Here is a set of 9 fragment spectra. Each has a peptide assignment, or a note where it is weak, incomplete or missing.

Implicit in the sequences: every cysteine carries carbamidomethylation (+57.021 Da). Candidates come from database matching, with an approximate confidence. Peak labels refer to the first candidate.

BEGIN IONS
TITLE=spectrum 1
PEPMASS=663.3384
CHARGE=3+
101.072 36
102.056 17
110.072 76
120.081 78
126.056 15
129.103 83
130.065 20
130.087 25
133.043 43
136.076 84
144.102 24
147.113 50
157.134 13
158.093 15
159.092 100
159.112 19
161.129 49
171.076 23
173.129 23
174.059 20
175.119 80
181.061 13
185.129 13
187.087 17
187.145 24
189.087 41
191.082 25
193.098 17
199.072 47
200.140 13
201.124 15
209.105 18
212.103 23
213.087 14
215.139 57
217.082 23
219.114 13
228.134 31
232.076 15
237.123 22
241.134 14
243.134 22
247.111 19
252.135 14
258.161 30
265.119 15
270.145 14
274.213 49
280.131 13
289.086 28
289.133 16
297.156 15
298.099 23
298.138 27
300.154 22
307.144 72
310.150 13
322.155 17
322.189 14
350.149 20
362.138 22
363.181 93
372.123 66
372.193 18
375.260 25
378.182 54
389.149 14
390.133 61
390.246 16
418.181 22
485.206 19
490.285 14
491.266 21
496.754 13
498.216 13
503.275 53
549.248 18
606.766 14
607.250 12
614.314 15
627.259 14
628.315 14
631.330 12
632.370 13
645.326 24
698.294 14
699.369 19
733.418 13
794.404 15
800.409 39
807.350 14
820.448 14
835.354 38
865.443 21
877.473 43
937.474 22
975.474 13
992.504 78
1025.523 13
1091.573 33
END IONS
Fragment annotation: none made
Assignment: unassigned

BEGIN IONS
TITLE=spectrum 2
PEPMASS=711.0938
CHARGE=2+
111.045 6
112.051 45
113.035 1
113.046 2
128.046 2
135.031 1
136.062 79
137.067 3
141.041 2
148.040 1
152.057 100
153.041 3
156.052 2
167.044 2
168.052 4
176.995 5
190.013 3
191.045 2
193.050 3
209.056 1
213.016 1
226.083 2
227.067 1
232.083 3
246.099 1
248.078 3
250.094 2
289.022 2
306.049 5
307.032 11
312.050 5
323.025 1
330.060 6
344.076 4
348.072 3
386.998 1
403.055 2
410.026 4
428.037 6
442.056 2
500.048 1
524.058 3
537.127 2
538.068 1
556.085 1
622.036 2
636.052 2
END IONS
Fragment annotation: none made
Assignment: unknown

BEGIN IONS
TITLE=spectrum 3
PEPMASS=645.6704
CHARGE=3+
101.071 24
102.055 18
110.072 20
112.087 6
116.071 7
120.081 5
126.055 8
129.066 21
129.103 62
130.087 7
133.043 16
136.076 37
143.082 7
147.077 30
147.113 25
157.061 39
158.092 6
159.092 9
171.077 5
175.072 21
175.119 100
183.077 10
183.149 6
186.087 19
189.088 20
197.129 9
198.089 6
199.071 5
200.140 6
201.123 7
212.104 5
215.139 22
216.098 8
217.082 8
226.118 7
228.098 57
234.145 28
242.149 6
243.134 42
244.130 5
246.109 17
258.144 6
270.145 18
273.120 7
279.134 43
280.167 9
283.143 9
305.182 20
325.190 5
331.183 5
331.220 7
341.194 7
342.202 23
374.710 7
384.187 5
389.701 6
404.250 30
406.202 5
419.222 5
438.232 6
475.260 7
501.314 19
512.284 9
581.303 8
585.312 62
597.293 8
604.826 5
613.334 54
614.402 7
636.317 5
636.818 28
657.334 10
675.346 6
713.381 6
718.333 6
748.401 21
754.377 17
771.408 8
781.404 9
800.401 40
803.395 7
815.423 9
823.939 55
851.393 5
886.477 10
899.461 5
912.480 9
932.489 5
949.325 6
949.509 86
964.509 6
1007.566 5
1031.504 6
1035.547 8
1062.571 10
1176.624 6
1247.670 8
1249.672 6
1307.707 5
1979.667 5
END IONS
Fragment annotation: none made
Assignment: no confident match

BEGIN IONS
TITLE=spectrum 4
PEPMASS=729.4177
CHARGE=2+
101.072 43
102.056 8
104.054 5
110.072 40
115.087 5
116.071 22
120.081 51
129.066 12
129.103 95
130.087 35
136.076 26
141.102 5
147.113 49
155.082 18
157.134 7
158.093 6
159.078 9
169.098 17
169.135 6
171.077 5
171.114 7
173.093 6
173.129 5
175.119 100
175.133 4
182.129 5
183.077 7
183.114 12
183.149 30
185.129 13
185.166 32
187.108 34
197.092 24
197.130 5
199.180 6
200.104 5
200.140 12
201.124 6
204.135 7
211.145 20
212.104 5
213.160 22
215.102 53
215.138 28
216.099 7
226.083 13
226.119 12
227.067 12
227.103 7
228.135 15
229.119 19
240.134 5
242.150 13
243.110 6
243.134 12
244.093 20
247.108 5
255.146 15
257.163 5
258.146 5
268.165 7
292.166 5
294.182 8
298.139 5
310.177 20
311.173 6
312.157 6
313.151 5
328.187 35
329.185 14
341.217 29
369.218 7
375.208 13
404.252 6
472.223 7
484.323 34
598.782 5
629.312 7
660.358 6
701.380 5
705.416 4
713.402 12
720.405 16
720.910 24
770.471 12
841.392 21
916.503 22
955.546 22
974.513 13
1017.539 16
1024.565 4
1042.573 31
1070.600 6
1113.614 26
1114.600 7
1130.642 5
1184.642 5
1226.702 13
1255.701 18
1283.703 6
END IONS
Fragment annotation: none made
Assignment: not identified

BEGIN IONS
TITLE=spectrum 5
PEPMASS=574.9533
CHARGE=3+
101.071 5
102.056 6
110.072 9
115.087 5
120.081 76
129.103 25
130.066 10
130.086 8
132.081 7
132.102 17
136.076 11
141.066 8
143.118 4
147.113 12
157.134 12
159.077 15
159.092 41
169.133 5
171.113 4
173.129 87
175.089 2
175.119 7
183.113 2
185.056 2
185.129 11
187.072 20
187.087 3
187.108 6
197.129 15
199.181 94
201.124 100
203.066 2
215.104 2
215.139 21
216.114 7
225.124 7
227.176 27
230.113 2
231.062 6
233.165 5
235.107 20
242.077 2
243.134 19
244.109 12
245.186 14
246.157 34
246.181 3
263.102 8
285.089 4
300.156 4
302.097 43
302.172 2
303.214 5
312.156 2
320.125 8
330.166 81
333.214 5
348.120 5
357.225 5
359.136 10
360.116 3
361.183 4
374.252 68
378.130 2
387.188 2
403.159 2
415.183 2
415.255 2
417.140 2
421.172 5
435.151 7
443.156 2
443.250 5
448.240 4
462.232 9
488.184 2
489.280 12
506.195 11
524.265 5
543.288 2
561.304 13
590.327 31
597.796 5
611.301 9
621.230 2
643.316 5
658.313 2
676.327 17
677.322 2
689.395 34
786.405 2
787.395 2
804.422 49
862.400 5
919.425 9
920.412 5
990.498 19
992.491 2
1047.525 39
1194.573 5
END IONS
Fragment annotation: 147.11 y1 +K, 303.21 y2 +R, 374.25 y3 +A, 489.28 y4 +D, 590.33 y5 +T, 689.40 y6 +V, 804.42 y7 +D, 990.50 y8 +W, 1047.53 y9 +G, 524.27 y9++, 597.80 y10++ +F, 227.18 b2 +IL, 129.10 y1-H2O, 130.09 y1-NH3, 357.23 y3-NH3, 786.41 y7-H2O, 787.40 y7-NH3, 199.18 a2, 300.16 internal LAD, 302.10 internal ADD, 320.13 internal DFG, 359.14 internal GWD, 378.13 internal DDF, 387.19 internal VTDA, 415.18 internal LADD, 435.15 internal DDFG, 120.08 immonium F, 159.09 immonium W
Assignment: ILADDFGWDVTDARK selected as M+1
Certainty: 0.90
Monoisotopic mass: 1720.8420 Da
Matched intensity: 45%
Residues whose order the peaks leave open: A3-D5

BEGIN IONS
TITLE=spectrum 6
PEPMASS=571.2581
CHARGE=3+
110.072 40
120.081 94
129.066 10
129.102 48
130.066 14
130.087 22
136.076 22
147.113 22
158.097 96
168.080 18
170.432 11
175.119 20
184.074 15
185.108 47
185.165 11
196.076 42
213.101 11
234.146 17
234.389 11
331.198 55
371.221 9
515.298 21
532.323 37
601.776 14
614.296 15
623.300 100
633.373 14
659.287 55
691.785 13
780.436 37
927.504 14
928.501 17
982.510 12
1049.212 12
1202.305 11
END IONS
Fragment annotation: none made
Assignment: unassigned

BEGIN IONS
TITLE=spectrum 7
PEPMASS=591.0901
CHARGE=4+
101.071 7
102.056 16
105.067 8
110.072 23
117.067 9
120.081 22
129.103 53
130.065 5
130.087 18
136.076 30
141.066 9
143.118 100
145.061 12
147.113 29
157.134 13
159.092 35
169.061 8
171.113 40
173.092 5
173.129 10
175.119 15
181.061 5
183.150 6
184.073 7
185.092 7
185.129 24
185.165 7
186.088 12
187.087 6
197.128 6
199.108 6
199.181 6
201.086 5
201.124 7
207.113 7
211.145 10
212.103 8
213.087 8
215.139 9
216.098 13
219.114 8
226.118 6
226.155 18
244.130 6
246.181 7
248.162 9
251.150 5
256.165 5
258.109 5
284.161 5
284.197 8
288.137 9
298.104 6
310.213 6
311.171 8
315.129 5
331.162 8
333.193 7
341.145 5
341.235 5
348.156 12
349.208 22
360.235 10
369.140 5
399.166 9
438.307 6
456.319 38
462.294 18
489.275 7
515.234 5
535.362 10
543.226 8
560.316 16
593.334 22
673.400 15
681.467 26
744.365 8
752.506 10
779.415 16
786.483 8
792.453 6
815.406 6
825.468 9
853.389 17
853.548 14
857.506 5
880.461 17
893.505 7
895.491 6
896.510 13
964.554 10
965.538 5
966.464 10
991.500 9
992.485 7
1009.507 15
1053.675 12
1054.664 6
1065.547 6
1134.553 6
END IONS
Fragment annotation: 147.11 y1 +K, 246.18 y2 +V, 456.32 y4 +PL, 681.47 y6 +PK, 341.24 y6++, 752.51 y7 +A, 853.55 y8 +T, 1053.68 y10 +SL, 145.06 b2 +SG, 244.13 b3 +V, 129.10 y1-H2O, 130.09 y1-NH3, 438.31 y4-H2O, 284.20 y5-NH3++, 226.12 b3-H2O, 880.46 b18-H2O++, 117.07 a2, 310.21 internal PLV, 311.17 internal PNV, 535.36 internal PKPLV, 110.07 immonium H, 120.08 immonium F
Assignment: SGVGSNFHPNVLVSLTAPKPLVK
Certainty: 0.90
Monoisotopic mass: 2360.3216 Da
Matched intensity: 28%
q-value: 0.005
Residues whose order the peaks leave open: S1-G2, G4-V13, S14-L15, P18-K19, P20-L21

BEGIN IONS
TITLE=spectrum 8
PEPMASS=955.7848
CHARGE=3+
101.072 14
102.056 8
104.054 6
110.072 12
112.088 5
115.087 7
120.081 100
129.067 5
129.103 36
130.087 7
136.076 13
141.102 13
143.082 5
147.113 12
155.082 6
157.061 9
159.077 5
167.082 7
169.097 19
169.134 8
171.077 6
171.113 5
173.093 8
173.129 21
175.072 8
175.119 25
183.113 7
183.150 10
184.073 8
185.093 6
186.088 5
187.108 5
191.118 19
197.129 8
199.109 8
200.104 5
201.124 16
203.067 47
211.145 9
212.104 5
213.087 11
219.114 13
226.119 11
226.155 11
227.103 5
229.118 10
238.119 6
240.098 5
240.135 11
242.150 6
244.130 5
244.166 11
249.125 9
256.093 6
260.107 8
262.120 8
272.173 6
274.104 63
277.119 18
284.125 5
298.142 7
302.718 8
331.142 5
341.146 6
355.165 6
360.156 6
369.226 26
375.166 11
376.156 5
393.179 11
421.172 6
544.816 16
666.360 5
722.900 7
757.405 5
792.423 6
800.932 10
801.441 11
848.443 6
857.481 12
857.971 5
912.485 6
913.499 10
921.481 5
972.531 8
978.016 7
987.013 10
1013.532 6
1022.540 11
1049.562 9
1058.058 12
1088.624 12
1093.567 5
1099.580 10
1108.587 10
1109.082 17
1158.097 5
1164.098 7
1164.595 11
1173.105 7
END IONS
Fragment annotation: none made
Assignment: unassigned

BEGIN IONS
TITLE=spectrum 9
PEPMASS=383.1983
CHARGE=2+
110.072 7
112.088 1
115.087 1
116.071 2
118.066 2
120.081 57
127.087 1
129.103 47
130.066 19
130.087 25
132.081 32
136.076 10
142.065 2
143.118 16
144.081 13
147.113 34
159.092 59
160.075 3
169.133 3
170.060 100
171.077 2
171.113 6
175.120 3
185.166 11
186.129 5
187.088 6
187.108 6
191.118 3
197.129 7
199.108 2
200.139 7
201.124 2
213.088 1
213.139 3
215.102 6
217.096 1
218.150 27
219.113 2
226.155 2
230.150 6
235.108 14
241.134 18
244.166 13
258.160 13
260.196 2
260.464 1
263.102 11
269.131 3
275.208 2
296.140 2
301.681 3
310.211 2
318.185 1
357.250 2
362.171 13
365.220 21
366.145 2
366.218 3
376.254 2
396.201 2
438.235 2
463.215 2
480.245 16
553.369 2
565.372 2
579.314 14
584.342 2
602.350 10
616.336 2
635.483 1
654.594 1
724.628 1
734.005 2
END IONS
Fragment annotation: none made
Assignment: none found

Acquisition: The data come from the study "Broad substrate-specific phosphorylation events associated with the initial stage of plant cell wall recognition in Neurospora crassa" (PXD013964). The sample derives from Neurospora crassa. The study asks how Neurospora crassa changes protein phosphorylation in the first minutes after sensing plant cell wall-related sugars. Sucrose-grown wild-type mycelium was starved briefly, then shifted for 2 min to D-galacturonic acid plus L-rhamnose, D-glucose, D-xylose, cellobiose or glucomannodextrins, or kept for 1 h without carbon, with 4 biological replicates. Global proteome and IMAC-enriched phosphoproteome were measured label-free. The enzyme used for digestion was trypsin. Data were collected on Q Exactive.